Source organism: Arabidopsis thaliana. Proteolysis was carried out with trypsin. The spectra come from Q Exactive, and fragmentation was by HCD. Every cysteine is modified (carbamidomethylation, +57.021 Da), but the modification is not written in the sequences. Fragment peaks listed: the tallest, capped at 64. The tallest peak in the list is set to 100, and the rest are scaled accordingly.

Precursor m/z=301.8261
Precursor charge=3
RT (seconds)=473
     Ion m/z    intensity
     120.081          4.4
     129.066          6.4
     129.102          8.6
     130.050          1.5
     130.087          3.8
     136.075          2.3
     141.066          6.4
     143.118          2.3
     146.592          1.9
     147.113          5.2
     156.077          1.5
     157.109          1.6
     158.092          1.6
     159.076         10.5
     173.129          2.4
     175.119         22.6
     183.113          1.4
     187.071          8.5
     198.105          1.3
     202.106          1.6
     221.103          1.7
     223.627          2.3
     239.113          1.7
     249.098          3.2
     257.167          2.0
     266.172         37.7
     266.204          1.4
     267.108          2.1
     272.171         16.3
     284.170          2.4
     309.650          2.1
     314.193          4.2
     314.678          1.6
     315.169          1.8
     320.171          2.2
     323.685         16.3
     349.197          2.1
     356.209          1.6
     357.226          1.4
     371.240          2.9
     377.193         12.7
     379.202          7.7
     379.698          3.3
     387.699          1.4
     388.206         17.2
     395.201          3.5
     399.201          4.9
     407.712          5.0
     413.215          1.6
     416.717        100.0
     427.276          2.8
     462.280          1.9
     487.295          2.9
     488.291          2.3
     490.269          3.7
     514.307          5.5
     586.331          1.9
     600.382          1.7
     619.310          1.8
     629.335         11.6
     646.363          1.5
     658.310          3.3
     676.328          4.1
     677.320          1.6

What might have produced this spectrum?
1. AGEDSLRR (confidence 0.99)

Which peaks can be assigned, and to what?
ion	m/z
y7^2+	416.717
y4^2+	266.172
y1	175.119
y6^2+	388.206
y5^2+	323.685
y5-NH3	629.335
internal GE-CO	159.076
internal GE	187.071
y6-H2O^2+	379.202
b2	129.066
y4-NH3	514.307
y7-H2O^2+	407.712
y2-NH3	314.193
y3-NH3	427.276
y4-H2O^2+	257.167
y5-NH3^2+	315.169
y1-H2O	157.109
y1-NH3	158.092
y5-H2O^2+	314.678
y5	646.363
internal SLR	357.226